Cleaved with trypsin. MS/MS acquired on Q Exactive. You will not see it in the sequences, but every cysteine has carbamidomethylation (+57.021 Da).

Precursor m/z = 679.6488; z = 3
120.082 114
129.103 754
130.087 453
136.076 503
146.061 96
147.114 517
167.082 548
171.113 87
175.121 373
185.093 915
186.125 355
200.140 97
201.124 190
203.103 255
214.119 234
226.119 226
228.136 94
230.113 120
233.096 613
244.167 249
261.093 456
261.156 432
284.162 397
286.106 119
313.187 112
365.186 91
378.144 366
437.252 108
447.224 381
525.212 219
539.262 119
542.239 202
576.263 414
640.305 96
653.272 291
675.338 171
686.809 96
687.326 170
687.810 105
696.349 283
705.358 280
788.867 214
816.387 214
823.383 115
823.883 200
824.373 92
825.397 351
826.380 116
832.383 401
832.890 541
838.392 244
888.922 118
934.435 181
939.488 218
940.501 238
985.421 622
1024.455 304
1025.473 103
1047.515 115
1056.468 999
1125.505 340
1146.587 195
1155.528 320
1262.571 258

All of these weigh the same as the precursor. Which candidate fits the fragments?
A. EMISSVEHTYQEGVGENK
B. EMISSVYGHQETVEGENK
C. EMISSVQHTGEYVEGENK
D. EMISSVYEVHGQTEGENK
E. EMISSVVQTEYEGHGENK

C = EMISSVQHTGEYVEGENK. Ion matches (b and y): 8 for A, 10 for B, 14 for C, 9 for D and 8 for E.

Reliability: confident, 99%
Fragment matches: 129.10 y1-H2O+; 130.09 y1-NH3+; 136.08 Imm-Y; 147.11 y1+; 233.10 a2+; 261.09 b2+; 261.16 y2+; 447.22 y4+; 576.26 y5+; 675.34 y6+; 686.81 y12-H2O++; 788.87 y14++; 823.38 y15-H2O++; 823.88 y15-NH3++; 824.37 b15++; 832.38 y15++; 832.89 y15++ 13C; 838.39 y7+; 888.92 y16++; 1024.46 y9+; 1125.51 y10+; 1262.57 y11+